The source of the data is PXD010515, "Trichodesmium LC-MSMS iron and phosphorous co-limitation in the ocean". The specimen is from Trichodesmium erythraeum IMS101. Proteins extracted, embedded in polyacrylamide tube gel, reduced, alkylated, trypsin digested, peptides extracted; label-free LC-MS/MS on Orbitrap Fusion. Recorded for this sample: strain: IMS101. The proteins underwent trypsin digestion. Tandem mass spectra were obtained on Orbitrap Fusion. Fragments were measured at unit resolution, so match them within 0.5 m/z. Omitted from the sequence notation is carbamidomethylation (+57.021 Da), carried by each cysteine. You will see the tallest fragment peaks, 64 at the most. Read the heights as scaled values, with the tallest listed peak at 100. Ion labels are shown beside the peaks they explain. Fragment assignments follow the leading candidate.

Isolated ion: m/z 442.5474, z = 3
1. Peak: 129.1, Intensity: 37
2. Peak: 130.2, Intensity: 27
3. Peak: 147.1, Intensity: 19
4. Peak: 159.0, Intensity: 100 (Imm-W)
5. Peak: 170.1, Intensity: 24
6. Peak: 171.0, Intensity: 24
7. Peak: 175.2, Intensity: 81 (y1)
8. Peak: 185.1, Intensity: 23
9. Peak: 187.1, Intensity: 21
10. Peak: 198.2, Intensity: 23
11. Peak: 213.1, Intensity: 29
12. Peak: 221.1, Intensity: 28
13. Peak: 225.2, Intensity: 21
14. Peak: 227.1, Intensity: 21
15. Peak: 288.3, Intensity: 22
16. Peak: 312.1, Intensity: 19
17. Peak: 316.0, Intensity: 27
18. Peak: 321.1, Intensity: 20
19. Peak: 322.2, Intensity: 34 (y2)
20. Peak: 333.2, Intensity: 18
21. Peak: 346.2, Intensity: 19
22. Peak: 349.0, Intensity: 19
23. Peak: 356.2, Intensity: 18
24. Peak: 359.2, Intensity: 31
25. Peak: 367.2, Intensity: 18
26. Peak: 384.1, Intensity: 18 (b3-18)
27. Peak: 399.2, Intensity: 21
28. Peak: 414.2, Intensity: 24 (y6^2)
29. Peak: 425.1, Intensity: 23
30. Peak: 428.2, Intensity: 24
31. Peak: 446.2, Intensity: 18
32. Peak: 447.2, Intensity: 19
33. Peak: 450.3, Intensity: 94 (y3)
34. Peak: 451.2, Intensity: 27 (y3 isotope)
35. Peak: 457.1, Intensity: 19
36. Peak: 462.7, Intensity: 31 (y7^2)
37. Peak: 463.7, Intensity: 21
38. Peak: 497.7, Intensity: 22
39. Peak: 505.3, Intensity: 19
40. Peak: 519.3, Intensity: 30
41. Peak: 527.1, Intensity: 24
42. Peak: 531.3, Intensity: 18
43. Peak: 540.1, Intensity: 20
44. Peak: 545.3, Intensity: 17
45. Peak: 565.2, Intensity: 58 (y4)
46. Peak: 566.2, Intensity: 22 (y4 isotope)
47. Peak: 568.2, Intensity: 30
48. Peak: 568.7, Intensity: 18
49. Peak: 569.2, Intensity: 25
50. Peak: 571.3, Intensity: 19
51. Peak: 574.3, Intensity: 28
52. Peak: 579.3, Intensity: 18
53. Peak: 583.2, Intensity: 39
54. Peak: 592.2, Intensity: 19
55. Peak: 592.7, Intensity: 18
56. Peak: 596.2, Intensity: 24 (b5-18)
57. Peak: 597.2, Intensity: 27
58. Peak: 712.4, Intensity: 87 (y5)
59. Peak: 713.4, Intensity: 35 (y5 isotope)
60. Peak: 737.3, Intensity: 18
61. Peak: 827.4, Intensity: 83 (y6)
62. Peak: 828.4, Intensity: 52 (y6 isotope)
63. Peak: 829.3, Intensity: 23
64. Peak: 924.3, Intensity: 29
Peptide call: QSWPDFDKFR
Confidence in the match: 99%
Molecular formula: C62H84N16O17
Calculated monoisotopic mass: 1324.6200 Da
Error: +0.3 ppm
Share of listed intensity explained: 41%
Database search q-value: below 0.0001
Protein: Response regulator receiver modulated serine phosphatase with GAF sensor (Tery_4817, Q10VG0)
Species: Trichodesmium erythraeum
Residues whose order the peaks leave open: Q1-W3